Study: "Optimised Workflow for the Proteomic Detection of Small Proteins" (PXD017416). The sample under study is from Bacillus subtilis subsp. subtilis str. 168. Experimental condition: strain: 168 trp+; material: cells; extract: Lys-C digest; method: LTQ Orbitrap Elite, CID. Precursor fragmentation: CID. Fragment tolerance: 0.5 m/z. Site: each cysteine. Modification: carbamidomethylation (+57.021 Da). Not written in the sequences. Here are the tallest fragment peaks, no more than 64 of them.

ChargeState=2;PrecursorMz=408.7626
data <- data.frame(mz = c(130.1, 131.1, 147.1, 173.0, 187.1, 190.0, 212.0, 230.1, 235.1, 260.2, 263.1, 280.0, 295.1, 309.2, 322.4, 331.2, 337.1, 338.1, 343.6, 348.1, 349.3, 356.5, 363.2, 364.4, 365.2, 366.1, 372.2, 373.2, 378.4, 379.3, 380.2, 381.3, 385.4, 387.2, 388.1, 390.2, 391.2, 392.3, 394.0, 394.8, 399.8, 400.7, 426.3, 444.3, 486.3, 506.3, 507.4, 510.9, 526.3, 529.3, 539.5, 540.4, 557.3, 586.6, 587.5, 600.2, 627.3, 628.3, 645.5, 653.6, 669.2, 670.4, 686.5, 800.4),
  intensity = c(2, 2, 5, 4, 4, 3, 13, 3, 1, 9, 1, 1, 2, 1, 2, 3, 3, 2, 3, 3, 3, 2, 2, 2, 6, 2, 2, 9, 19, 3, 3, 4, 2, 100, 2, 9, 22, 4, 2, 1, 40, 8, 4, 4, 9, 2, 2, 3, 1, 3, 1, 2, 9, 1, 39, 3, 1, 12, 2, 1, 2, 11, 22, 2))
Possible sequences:
#1 [Carbamyl]-SVTLLIK [85%]
Precursor mass error: -1.2 ppm
Bonds covered: 6 of 6
Species: Bacillus subtilis
Measured neutral mass: 815.511 Da
Ion assignments:
399.8 → prec-H2O++
587.5 → y5
686.5 → y6
212.0 → b2-H2O
670.4 → b6
557.3 → b5
373.2 → y3
260.2 → y2
486.3 → y4
147.1 → y1
444.3 → b4
426.3 → b4-H2O
230.1 → b2
529.3 → a5
331.2 → b3
131.1 → b1
130.1 → y1-NH3